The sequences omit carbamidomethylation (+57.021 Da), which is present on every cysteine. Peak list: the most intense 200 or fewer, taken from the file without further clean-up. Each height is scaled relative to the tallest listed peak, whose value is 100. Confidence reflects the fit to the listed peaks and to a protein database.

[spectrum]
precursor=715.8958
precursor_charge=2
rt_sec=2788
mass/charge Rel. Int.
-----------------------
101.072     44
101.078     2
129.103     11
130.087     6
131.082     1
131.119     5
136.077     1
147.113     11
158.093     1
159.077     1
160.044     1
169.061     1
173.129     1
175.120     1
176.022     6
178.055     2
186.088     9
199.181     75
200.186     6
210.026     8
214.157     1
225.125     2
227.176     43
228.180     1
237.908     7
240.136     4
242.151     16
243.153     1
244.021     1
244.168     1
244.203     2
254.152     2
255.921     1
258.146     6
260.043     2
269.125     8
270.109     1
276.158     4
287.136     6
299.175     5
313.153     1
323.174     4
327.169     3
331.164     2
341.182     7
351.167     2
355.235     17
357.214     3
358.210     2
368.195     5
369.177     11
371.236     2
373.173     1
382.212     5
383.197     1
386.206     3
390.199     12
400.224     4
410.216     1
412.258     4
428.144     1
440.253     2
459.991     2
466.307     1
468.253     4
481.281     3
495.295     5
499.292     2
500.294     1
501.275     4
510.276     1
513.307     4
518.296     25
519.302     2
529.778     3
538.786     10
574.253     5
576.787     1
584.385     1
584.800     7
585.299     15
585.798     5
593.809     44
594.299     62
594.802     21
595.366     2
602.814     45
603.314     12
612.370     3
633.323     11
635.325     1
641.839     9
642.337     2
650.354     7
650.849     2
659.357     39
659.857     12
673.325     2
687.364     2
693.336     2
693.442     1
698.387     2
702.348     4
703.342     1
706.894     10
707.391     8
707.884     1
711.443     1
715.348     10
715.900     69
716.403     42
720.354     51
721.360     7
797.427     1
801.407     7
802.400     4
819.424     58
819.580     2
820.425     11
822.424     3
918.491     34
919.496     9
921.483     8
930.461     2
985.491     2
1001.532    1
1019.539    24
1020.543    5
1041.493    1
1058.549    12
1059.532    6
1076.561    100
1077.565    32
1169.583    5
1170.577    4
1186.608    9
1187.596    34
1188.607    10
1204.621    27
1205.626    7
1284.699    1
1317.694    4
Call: ILQGTVVSDKNEK
Assignment confidence: very strong, 99%
Also possible: none
Mods: none
Elemental formula: C61H107N17O22
Calculated monoisotopic mass: 1429.7777 Da
Intensity explained: 85%
Bond coverage: 12 of 12
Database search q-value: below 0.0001
Order not fixed by the main ion series: none
Peak labels: 101.072 = Q immonium, 129.103 = y1-H2O, 130.087 = y1-NH3, 131.082 = internal-GT-CO, 147.113 = y1, 158.093 = internal-QG-CO, 159.077 = internal-GT, 186.088 = internal-QG, 199.181 = a2, 200.186 = a2 isotope, 214.157 = internal-LQ-CO, 227.176 = b2, 228.180 = b2 isotope, 242.151 = internal-LQ, 243.153 = internal-LQ isotope, 258.146 = y2-H2O, 269.125 = internal-QGT-H2O, 276.158 = y2, 287.136 = internal-QGT, 299.175 = internal-LQG, 313.153 = internal-SDK-H2O, 331.164 = internal-SDK, 355.235 = b3, 357.214 = internal-GTVV, 373.173 = y3-NH3, 386.206 = internal-QGTV, 390.199 = y3, 400.224 = internal-LQGT, 410.216 = y7^2, 412.258 = b4, 495.295 = b5-H2O, 510.276 = y9^2, 513.307 = b5, 518.296 = y4, 519.302 = y4 isotope, 529.778 = y10-H2O^2, 538.786 = y10^2, 593.809 = y11-H2O^2, 594.299 = y11-NH3^2, 594.802 = y11-NH3^2 isotope, 602.814 = y11^2, 603.314 = y11^2 isotope, 612.370 = b6, 633.323 = y5, 650.354 = y12-H2O^2, 659.357 = y12^2, 659.857 = y12^2 isotope, 702.348 = y6-H2O, 706.894 = parent-H2O^2, 707.391 = parent-H2O^2 isotope, 711.443 = b7, 715.900 = parent^2, 716.403 = parent^2 isotope, 720.354 = y6, 721.360 = y6 isotope, 801.407 = y7-H2O, 802.400 = y7-NH3, 819.424 = y7, 820.425 = y7 isotope, 918.491 = y8, 919.496 = y8 isotope, 1001.532 = y9-H2O, 1019.539 = y9, 1020.543 = y9 isotope, 1058.549 = y10-H2O, 1059.532 = y10-NH3, 1076.561 = y10, 1077.565 = y10 isotope, 1186.608 = y11-H2O, 1187.596 = y11-NH3, 1188.607 = y11-NH3 isotope, 1204.621 = y11, 1205.626 = y11 isotope, 1317.694 = y12

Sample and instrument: Protease for the digest: trypsin. Which instrument? Q Exactive.